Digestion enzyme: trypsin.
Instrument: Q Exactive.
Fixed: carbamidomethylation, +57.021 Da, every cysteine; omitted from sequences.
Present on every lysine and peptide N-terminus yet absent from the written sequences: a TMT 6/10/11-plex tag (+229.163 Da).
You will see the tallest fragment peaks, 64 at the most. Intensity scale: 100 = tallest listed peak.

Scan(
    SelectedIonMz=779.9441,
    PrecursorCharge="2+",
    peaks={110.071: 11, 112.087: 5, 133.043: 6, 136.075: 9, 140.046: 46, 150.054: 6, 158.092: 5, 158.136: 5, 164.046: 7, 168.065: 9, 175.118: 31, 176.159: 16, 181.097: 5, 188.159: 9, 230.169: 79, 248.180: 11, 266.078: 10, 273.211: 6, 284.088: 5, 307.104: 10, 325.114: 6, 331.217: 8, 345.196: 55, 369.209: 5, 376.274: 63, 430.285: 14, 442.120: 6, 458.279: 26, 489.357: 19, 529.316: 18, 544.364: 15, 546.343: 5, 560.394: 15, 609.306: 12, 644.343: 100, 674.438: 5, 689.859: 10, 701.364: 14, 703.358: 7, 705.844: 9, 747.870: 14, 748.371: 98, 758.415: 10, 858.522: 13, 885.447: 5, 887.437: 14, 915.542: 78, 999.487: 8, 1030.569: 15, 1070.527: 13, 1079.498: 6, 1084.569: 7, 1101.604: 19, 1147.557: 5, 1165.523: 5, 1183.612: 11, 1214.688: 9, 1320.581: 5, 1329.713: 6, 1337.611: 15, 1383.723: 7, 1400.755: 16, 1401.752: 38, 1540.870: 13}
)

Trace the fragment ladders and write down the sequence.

At charge 2+, a precursor m/z of 779.9441 gives a neutral mass of 1557.874 Da.

With water plus a proton (19.018) as the starting point, the y ladder from the C-terminus reads:
y1 376.274: +357.256 = K(+229.16)
y2 489.357: +113.083 = L/I
y3 560.394: +71.037 = A
y4 674.438: +114.044 = N
y6 858.522: +184.084 = tentatively P + S, order unknown
y7 915.542: +57.020 = G
y8 1030.569: +115.027 = D
y9 1101.604: +71.035 = A
y10 1214.688: +113.084 = L/I
Delta mass, final y ion to intact peptide (MH+): 344.19 = D with the terminal +229.16

In the b series, reading runs from the N-terminus and begins at a proton (1.007):
b1 345.196: +344.189 = D with the terminal +229.16
b2 458.279: +113.083 = L/I
b3 529.316: +71.037 = A
b4 644.343: +115.027 = D
b5 701.364: +57.021 = G
b7 885.447: +184.083 = tentatively P + S, order unknown
b8 999.487: +114.040 = N
b9 1070.527: +71.040 = A
b10 1183.612: +113.085 = L/I
What remains between the final b ion and the whole peptide (MH+, less water)? 357.26 = K(+229.16)

Reading, N- to C-terminus: DLADG{184.083}NALK (unresolved stretches are given as masses). Leu and Ile weigh the same, so both are written L.

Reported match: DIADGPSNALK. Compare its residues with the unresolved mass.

- PS: calculated 184.085, observed 184.083
Total: 1557.877 Da calculated, 1557.874 Da from the precursor.

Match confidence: 0.99
Assignments:
- y1, 376.274
- y2, 489.357
- y3, 560.394
- y4, 674.438
- y6, 858.522
- y7, 915.542
- y8, 1030.569
- y9, 1101.604
- y10, 1214.688
- b1, 345.196
- b2, 458.279
- b3, 529.316
- b4, 644.343
- b5, 701.364
- b7, 885.447
- b8, 999.487
- b9, 1070.527
- b10, 1183.612
- y9-NH3, 1084.569
- a2, 430.285
- intact tag, 230.169